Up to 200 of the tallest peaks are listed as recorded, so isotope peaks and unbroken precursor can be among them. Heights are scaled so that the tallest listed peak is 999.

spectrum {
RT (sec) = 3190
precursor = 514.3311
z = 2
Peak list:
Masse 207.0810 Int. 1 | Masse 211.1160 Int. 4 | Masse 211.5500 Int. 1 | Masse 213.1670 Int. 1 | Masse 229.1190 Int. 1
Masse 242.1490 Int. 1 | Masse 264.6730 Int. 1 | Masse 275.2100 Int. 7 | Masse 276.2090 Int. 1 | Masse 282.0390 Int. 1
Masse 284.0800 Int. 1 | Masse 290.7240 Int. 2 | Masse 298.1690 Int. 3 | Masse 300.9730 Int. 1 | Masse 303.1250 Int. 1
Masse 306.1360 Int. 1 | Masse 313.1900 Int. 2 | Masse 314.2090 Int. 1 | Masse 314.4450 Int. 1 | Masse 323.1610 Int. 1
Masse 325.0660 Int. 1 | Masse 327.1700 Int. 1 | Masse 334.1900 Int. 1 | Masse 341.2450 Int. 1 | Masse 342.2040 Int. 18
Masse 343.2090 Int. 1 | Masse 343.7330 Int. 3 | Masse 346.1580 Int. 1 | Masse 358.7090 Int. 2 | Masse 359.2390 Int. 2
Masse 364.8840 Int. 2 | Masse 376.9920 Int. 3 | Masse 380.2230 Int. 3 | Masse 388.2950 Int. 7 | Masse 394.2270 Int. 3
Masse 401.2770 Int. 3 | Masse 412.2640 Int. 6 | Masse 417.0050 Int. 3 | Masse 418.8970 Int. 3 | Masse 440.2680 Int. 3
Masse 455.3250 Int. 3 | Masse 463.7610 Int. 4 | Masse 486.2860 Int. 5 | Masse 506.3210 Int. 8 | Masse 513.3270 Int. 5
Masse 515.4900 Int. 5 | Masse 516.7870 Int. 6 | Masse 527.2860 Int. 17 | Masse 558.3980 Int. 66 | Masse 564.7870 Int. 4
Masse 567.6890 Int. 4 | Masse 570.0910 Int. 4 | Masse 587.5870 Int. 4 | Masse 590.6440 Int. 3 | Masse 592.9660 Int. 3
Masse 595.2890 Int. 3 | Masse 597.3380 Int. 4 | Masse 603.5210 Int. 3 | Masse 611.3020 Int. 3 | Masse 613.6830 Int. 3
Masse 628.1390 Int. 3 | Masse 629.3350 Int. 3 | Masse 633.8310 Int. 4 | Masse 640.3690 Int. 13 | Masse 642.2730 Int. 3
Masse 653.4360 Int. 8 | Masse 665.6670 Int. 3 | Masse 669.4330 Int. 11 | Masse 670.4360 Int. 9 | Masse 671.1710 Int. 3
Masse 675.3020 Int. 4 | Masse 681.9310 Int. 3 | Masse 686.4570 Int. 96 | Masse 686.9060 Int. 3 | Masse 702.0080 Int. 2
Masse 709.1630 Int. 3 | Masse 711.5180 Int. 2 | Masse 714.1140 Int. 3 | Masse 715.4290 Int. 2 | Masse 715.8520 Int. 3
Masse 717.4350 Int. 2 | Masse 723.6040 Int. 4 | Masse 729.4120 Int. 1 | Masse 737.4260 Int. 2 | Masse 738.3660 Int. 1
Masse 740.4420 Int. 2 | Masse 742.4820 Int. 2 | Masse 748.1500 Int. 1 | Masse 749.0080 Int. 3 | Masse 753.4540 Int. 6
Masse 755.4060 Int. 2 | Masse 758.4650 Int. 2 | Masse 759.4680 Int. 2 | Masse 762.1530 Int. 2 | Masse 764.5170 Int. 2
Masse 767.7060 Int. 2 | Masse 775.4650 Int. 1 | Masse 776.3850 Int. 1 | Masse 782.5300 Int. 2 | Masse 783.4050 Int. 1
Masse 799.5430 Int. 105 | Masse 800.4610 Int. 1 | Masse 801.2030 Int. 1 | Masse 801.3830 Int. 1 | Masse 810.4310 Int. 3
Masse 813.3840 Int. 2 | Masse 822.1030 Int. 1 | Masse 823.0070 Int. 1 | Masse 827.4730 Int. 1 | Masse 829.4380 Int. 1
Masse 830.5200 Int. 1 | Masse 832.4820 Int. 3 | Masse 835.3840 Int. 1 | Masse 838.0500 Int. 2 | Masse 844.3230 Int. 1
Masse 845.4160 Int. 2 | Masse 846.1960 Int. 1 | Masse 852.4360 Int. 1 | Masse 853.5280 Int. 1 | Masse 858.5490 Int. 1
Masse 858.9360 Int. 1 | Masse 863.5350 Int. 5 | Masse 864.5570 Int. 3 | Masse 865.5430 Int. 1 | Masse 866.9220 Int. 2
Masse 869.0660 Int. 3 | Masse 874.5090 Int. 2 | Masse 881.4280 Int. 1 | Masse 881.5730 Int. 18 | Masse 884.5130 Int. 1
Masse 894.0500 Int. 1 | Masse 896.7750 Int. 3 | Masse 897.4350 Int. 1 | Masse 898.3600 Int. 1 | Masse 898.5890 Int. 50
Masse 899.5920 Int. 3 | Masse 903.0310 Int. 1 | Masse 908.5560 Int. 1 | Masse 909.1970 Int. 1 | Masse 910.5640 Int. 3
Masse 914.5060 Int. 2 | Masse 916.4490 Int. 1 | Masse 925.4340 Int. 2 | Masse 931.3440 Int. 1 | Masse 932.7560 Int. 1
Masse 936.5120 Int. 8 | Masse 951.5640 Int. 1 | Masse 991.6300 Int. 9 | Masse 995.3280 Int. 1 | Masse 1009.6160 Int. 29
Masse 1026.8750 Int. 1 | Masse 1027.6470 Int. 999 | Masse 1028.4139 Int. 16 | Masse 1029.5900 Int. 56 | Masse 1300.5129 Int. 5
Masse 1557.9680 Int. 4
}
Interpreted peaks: b2 = 229.1190, y2 = 275.2100, y2 iso1 = 276.2090, a3 = 314.2090, b3 = 342.2040, b3 iso1 = 343.2090, y6²⁺ = 343.7330, y3 = 388.2950, b5 = 527.2860, y5 = 558.3980, b6 = 640.3690, y6-NH3 = 669.4330, y6-NH3 iso1 = 670.4360, y6 = 686.4570, b7 = 753.4540, y7 = 799.5430, b8-H2O = 863.5350, parent = 1027.6470
Suggested sequence: EVIQGLLKK (0.99)
Mods: none
Molecular formula: C47H86N12O13
Calculated mass: 1026.6437 Da
Explained intensity: 74%
Bond coverage: 6 of 8
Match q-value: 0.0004
Taxon: Homo sapiens
Order not shown by the fragments: E1-V2

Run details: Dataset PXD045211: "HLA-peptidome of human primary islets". Sample: Homo sapiens. Sample conditions: material: pancreatic islets; clinical group: non-diabetic donor; treatment: none (untreated); extract: HLA class I-bound peptides (W6/32 immunoprecipitation). The analysis was done without digesting the sample with a protease. Mass spectrometer: timsTOF SCP.